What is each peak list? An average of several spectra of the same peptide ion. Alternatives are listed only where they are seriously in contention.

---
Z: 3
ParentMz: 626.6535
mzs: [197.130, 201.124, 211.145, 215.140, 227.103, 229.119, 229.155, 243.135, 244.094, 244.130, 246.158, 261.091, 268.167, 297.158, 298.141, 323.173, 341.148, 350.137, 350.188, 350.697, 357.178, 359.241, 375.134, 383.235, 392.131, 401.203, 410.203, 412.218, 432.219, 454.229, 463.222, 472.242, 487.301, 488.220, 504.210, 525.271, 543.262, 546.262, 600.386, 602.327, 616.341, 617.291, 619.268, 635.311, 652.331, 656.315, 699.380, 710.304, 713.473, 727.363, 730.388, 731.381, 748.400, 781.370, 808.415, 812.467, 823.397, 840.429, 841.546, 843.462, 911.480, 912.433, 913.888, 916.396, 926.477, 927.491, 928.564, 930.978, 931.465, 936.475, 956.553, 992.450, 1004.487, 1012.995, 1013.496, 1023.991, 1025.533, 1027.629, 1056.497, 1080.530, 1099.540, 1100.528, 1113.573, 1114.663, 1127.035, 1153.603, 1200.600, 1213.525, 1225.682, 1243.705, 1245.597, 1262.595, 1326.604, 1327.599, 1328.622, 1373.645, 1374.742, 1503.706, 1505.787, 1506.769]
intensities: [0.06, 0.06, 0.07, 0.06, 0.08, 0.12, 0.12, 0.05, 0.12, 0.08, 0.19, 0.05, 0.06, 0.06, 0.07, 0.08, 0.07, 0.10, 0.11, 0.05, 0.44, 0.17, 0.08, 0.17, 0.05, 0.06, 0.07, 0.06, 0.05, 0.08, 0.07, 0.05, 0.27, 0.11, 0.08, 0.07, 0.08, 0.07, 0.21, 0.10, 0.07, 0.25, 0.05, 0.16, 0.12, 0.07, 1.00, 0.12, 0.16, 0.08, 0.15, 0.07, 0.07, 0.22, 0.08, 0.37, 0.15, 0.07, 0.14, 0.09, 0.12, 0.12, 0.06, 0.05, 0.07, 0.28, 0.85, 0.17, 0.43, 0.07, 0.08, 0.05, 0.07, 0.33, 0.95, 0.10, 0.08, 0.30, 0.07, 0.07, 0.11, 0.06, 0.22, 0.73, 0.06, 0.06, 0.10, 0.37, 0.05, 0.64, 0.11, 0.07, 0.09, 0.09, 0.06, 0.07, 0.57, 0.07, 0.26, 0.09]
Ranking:
1) LDQM[Oxidation]MESVSQLLQLAR - 50%
2) LDQMM[Oxidation]ESVSQLLQLAR - 45%
Localization is not certain.
From protein: Sensor protein BasS (basS, P30844)
Protein positions: 183-198
Species: Escherichia coli
Assignments, assuming the first: {"246.158": "y2", "359.241": "y3", "487.301": "y4", "600.386": "y5", "713.473": "y6", "928.564": "y8", "1027.629": "y9", "1114.663": "y10", "1243.705": "y11", "1374.742": "y12", "229.119": "b2", "357.178": "b3", "504.210": "b4", "1225.682": "y11-H2O", "1373.645": "b12-H2O", "201.124": "a2"}

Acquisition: Material from Escherichia coli was analysed. These are HCD spectra.